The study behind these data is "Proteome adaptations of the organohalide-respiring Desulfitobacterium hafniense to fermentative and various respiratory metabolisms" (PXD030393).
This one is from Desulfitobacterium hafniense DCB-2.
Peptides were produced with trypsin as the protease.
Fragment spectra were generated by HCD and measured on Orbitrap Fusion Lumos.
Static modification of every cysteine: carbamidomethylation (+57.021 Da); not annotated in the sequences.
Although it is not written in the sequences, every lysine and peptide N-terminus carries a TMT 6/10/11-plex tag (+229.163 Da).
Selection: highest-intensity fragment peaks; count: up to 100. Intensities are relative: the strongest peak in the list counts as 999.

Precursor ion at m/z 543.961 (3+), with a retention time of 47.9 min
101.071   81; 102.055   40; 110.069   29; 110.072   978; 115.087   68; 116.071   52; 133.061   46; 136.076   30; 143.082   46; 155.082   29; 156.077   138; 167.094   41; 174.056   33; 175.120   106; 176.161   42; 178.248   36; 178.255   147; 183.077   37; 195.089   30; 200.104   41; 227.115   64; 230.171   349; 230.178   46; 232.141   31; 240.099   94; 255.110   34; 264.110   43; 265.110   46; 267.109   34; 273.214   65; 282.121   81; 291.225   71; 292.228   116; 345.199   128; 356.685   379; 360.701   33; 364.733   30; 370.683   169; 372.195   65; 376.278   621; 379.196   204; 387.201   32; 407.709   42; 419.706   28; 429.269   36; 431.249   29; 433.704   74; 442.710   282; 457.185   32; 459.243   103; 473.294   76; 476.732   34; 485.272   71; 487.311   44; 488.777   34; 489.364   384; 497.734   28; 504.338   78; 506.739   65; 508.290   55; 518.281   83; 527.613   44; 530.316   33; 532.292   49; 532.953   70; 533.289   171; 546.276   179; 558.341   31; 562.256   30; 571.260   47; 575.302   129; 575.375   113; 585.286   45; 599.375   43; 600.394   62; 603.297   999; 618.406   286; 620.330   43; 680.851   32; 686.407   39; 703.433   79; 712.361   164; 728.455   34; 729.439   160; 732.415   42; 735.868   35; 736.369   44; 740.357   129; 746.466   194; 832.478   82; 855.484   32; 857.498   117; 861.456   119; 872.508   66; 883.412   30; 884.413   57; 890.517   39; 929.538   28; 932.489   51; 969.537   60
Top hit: no reliable match
Measured neutral mass: 1628.861 Da